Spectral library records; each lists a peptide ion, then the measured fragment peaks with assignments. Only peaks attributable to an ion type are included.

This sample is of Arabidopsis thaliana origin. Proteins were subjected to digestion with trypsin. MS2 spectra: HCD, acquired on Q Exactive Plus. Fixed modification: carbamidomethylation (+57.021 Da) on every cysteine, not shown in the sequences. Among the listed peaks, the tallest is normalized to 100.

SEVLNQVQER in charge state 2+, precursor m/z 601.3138
101.071 26 Imm-Q
102.055 26 Imm-E
158.092 13 y(1)-NH3+
175.119 82 y(1)+
189.086 60 a(2)+
217.082 100 b(2)+
286.149 11 y(2)-H2O+
316.150 26 b(3)+
387.197 9 y(6)++
415.194 43 y(3)-NH3+
432.216 9 y(3)+
531.288 19 y(4)+
592.799 11 precursor-NH3++
659.341 15 y(5)+
756.355 13 y(6)-NH3+
773.387 59 y(6)+
886.468 33 y(7)+
985.546 11 y(8)+
Probability correct: 99%

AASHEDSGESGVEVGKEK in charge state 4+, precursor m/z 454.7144
102.055 59 Imm-E
110.072 29 Imm-H
115.087 43 a(2)+
129.102 100 y(1)-H2O+
130.086 20 y(1)-NH3+
143.081 18 b(2)+
147.113 16 y(1)+
244.129 7 internal-SGV
256.092 5 internal-SGE-H2O
258.145 19 y(2)-H2O+
274.103 6 internal-SGE
276.155 19 y(2)+
285.191 7 internal-VGK
286.140 6 internal-GVE
296.135 6 internal-ASH
297.156 7 internal-GKE-H2O
315.168 11 internal-GKE
336.188 15 y(6)-H2O++
354.139 8 internal-SHE
364.124 4 internal-HED-H2O
373.172 5 internal-ESGV
382.135 8 internal-HED
404.250 9 y(3)+
414.235 15 y(8)-H2O++
425.176 5 internal-ASHE
443.260 5 y(4)-H2O+
461.272 58 y(4)+
466.755 6 y(9)++
469.165 11 internal-SHED
496.214 4 b(5)+
560.340 41 y(5)+
611.238 11 b(6)+
671.373 20 y(6)-H2O+
689.383 51 y(6)+
737.285 6 b(8)-H2O+
755.300 9 b(8)+
788.450 8 y(7)+
845.476 9 y(8)+
884.328 5 b(9)+
932.503 9 y(9)+
1028.383 7 b(11)+
Probability correct: 99%